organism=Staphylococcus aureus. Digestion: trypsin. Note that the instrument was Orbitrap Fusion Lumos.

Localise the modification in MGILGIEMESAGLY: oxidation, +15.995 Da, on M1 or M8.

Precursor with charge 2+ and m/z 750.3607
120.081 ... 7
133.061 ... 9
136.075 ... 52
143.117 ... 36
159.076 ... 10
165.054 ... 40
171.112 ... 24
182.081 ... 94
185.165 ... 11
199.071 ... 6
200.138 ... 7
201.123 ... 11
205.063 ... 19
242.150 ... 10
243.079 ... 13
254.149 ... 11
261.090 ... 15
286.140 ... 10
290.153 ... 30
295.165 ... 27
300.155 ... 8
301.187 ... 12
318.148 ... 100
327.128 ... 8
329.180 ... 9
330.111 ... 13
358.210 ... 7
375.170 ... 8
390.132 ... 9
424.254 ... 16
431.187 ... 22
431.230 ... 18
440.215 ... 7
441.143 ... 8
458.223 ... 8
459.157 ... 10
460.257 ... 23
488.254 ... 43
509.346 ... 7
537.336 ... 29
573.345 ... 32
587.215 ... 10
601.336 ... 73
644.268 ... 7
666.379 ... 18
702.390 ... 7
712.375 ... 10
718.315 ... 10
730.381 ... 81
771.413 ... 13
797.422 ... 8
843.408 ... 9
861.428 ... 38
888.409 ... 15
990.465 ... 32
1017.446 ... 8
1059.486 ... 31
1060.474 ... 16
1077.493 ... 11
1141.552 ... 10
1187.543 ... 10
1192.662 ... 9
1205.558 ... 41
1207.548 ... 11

The modification sits at M1, so the peptide is M[Oxidation]GILGIEMESAGLY. Fits M1, not M8: b3 at 318.148, b6 at 601.336 and b7 at 730.381.

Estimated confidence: firm, 99%
Interpreted peaks:
136.08  imm Y
143.12  internal-GI-CO
159.08  internal-SA
171.11  internal-GI
182.08  y1
205.06  b2
242.15  internal-AGL
243.08  internal-EM-H2O
254.15  b3-CH4SO
261.09  internal-EM
290.15  a3
295.17  y2
300.16  internal-GIE
318.15  b3
329.18  internal-SAGL
390.13  internal-EME
424.25  b5-CH4SO
431.23  b4
460.26  a5
488.25  b5
537.34  b6-CH4SO
573.35  a6
601.34  b6
666.38  b7-CH4SO
712.38  b7-H2O
730.38  b7
797.42  b8-CH4SO
843.41  b8-H2O
861.43  b8
990.47  b9
1059.49  b10-H2O
1077.49  b10
1141.55  b12-CH4SO
1187.54  b12-H2O
1205.56  b12